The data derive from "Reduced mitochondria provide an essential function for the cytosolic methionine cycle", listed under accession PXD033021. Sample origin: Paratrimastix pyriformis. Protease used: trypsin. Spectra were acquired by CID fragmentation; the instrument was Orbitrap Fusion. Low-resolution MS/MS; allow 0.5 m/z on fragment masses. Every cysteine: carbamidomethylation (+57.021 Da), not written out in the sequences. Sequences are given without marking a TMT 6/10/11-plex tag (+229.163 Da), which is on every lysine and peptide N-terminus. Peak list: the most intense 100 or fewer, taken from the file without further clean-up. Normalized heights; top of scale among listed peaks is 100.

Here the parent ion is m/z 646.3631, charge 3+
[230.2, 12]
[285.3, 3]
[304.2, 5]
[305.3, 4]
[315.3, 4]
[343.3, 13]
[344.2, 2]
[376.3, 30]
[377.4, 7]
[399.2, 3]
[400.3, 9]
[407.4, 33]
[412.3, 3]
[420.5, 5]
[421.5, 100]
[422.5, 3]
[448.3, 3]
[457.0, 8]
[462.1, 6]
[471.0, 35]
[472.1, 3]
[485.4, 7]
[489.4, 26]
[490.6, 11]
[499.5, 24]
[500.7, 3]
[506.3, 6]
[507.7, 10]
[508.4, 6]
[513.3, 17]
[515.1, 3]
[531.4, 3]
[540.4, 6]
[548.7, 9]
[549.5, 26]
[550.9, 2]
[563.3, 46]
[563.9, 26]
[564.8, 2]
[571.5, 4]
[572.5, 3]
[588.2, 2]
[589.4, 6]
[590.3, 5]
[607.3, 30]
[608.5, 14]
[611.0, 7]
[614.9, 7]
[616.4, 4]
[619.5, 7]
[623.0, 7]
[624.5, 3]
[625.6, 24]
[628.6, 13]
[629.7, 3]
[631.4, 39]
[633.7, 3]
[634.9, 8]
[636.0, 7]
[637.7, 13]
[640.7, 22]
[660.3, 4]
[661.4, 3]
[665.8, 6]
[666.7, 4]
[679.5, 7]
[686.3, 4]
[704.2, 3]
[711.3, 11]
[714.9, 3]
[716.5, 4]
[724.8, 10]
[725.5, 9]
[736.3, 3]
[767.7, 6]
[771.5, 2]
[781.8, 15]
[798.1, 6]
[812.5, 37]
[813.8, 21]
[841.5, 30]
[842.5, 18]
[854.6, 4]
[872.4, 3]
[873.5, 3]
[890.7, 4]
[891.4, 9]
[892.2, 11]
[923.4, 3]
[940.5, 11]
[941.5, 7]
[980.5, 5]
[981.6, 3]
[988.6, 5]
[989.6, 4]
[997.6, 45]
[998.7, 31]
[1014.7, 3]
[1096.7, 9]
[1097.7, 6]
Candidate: IYTPHVGQYCLK (0.99)
Molecular formula: C84[13C]8H143N19[15N]2O22S
Calculated mass: 1936.0646 Da
Backbone bonds with an ion: 9 of 11
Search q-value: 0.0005
Organism: Paratrimastix pyriformis
Termini: one end was not made by the enzyme
Order not shown by the fragments: P4-H5, Y9-C10
Peak assignments: y1 at 376.3; y2 at 489.4; y4 at 812.5; y5 at 940.5; y7 at 1096.7; b1 at 343.3; b2 at 506.3; b3 at 607.3; b5 at 841.5; b5²⁺ at 421.5; b6²⁺ at 471.0; b8²⁺ at 563.3; b10²⁺ at 724.8; b11²⁺ at 781.8; y3-H2O at 631.4; b3-H2O at 589.4; a1 at 315.3; y6²⁺ or b7²⁺ at 499.5; y6 or b7 at 997.6; precursor-H2O³⁺ at 640.7; y1 M+1 at 377.4; y2 M+1 at 490.6; b3 M+1 at 608.5; b5 M+1 at 842.5; y5 M+1 at 941.5; y7 M+1 at 1097.7